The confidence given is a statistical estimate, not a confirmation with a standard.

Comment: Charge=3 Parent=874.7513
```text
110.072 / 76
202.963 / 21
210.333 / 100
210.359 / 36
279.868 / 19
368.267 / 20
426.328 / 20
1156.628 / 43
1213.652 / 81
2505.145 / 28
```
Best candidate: M(ox)YGHTEFINHYGPTEATIGAIAGR (60%)
Fragment annotation:
1213.652 → y13
110.072 → H immonium
1156.628 → y12

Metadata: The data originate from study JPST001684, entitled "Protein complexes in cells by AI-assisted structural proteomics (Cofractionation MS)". Species sampled: Bacillus subtilis subsp. subtilis str. 168. Recorded for this sample: strain: 168. Digestion enzyme: trypsin. Note that the instrument was Q Exactive.